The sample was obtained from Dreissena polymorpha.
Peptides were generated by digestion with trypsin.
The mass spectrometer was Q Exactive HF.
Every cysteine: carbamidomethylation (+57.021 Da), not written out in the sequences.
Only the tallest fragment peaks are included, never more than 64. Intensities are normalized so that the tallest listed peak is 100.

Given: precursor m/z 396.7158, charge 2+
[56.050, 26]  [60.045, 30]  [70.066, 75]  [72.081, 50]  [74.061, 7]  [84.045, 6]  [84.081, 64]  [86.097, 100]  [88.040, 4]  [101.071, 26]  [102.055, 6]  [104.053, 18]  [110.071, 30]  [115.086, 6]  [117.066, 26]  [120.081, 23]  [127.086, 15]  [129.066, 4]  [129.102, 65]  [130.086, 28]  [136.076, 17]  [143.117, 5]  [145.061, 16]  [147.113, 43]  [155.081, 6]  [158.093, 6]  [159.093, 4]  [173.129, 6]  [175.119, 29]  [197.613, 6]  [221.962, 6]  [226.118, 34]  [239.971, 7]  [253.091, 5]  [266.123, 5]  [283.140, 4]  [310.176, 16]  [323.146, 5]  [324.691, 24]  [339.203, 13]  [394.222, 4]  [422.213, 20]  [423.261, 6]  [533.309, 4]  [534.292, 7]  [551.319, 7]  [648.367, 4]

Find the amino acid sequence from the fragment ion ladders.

Converting the precursor at m/z 396.7158 (2+) to neutral mass gives 791.417 Da.

y ions in order from the C-terminus, measured from water plus a proton (19.018):
y1 147.113: +128.095 = K
y2 310.176: +163.063 = Y
y3 423.261: +113.085 = L/I
y4 551.319: +128.058 = Q
y5 648.367: +97.048 = P
Going from the last y ion to the whole peptide (MH+): 144.06 = a gap consistent with G + S

What the steps support is [144.06 Da]PQLYK; they leave the rest open. L stands for leucine or isoleucine, which have the same mass.

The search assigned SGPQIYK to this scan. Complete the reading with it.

144.06 Da is SG, whose residues add up to 144.053.
The whole peptide comes to 791.418 Da, against 791.417 measured.

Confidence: 0.99
Fragment ions: 60.045 a(1); 70.066 immonium P; 84.045 immonium Q-NH3; 84.081 immonium K-NH3; 86.097 immonium L/I; 101.071 immonium Q; 117.066 a(2); 127.086 int. GP-CO; 129.102 y(1)-H2O; 130.086 y(1)-NH3; 136.076 immonium Y; 145.061 b(2); 147.113 y(1); 155.081 int. GP; 226.118 int. PQ; 283.140 int. GPQ; 310.176 y(2); 324.691 y(5)²⁺; 339.203 int. PQI; 423.261 y(3); 533.309 y(4)-H2O; 534.292 y(4)-NH3; 551.319 y(4); 648.367 y(5)